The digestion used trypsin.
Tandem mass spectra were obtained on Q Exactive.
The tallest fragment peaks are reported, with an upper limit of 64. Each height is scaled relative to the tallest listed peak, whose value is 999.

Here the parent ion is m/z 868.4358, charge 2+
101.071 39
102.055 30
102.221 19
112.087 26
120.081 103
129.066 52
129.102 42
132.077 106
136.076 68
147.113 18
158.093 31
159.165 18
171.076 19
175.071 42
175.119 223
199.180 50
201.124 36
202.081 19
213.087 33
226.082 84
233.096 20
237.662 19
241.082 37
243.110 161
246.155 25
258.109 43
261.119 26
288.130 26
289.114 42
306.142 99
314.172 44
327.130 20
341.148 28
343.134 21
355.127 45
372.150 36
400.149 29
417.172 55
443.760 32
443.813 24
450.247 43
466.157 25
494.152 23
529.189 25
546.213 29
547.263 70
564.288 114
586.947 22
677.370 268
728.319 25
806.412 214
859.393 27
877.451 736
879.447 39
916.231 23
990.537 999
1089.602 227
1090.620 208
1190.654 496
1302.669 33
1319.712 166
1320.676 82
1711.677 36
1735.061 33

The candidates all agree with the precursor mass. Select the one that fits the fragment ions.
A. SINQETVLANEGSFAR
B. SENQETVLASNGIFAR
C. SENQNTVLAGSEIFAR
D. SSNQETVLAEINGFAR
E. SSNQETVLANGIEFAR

D, sequence SSNQETVLAEINGFAR. Matching b and y ions: 3 for A, 3 for B, 2 for C, 15 for D and 12 for E.

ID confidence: 0.99
Annotated peaks: imm(Q) at 101.071; imm(E) at 102.055; imm(R-NH3) at 112.087; imm(F) at 120.081; y1-NH3 at 158.093; b2 at 175.071; y1 at 175.119; TV internal at 201.124; SN internal at 202.081; NQ internal at 243.110; y2 at 246.155; QE internal at 258.109; a3 at 261.119; b3 at 289.114; LAE internal at 314.172; NQE internal at 372.150; b4-NH3 at 400.149; b4 at 417.172; y4 at 450.247; b5-NH3 at 529.189; b5 at 546.213; y5-NH3 at 547.263; y5 at 564.288; y6 at 677.370; b7-H2O at 728.319; y7 at 806.412; y8 at 877.451; y9 at 990.537; y10 at 1089.602; y11 at 1190.654; y12-NH3 at 1302.669; y12 at 1319.712